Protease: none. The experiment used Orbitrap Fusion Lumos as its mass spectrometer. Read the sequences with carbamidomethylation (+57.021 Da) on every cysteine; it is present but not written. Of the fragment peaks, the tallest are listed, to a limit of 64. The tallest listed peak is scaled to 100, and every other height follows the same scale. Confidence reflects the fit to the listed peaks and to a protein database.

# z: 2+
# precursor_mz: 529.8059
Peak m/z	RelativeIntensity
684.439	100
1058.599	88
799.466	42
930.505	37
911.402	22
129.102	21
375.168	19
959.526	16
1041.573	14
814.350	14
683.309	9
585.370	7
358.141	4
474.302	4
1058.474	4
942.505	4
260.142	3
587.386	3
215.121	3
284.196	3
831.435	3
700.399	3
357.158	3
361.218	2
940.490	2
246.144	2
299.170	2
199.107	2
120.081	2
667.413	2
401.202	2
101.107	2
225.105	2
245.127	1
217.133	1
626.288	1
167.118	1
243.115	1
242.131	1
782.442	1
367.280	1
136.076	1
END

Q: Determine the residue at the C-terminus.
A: The residue is valine (V).

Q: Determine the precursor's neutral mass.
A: (m/z − 1.00728) × 2 = 1057.597 Da.

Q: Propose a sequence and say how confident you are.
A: KMDPIISRV (firm, 99%)

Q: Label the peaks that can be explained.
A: 361.218 [y3], 474.302 [y4], 587.386 [y5], 684.439 [y6], 799.466 [y7], 930.505 [y8], 260.142 [b2], 375.168 [b3], 667.413 [y6-NH3], 782.442 [y7-NH3], 242.131 [b2-H2O], 243.115 [b2-NH3], 357.158 [b3-H2O], 358.141 [b3-NH3], 101.107 [a1], 1058.599 [p]

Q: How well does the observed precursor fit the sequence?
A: Against the calculated m/z of 529.8050, the error is +1.7 ppm.

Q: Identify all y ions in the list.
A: y3, y4, y5, y6, y7 and y8.

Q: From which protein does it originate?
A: Protein BTG2 (BTG2, P78543, Homo sapiens), residues 73 to 81.